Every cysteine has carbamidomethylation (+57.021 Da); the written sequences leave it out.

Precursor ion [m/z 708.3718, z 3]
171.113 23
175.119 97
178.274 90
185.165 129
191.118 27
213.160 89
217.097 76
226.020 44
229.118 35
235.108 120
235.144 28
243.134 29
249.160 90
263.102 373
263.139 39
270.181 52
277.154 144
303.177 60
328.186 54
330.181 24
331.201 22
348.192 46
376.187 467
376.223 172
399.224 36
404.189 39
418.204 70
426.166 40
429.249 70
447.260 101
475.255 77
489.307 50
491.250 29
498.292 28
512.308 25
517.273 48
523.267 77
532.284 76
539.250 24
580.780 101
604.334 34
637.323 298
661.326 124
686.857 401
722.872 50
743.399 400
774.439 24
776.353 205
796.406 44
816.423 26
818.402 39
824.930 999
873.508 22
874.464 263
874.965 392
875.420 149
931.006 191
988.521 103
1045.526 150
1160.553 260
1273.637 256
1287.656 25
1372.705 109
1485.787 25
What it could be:
#1 FDLVYLVLDK[Acetyl]VDEKNDR - fairly confident, 90%
Modifications: acetylation on K10
Molecular formula: C96H151N23O31
Mass error: -0.5 ppm
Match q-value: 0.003
Protein: DNA replication licensing factor MCM4 (MCM4, P30665)
Position in protein: 702-718
Neutral mass: 2122.094 Da
Peak identities: 175.119: y1; 185.165: internal-LV-CO; 213.160: internal-LV; 229.118: internal-DL; 235.108: a2; 235.144: internal-VY-CO; 249.160: internal-YL-CO; 263.102: b2; 263.139: internal-VY; 270.181: internal-K[Acetyl]V; 277.154: internal-YL; 328.186: internal-DLV; 348.192: a3; 376.187: b3; 376.223: internal-LVY; 399.224: internal-LDK[Acetyl]; 404.189: y3; 447.260: a4; 475.255: b4; 489.307: internal-LVYL; 491.250: internal-DLVY; 498.292: internal-VLDK[Acetyl]; 523.267: y8++; 532.284: y4; 580.780: y9++; 637.323: y10++; 661.326: y5; 686.857: y11++; 743.399: y12++; 776.353: y6; 816.423: y13-NH3++; 824.930: y13++; 874.464: y14++; 874.965: y14++ iso1; 875.420: y7; 931.006: y15++; 988.521: y16++; 1045.526: y8; 1160.553: y9; 1273.637: y10; 1372.705: y11; 1485.787: y12

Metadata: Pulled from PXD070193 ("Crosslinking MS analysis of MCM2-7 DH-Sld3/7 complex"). Organism of origin: Saccharomyces cerevisiae. Digest: trypsin. Source instrument: Orbitrap Fusion Lumos.